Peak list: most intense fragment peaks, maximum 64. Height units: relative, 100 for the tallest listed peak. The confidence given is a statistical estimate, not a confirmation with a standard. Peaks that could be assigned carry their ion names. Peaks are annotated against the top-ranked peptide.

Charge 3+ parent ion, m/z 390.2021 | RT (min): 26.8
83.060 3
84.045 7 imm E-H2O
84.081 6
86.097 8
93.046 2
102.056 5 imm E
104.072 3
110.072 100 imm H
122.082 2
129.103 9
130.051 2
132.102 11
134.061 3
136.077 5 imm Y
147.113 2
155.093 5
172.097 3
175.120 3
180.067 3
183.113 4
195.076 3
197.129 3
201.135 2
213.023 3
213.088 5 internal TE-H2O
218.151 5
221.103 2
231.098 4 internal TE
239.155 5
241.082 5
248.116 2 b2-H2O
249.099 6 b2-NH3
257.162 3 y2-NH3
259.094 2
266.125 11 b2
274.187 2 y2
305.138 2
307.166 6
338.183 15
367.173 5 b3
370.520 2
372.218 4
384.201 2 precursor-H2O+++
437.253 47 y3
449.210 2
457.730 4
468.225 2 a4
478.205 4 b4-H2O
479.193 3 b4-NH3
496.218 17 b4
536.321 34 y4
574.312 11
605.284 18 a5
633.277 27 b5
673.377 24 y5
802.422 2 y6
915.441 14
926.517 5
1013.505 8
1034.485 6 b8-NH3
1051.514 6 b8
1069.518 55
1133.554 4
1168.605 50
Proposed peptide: QHTEHVYRV [75%]; HQTEHVYRV [15%]
Another sequence also explains some of the peaks.
Measured neutral mass: 1167.584 Da

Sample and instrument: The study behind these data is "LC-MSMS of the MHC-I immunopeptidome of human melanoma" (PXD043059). Biological source: Homo sapiens. The peptides were measured without protease digestion. MS instrument: orbitrap.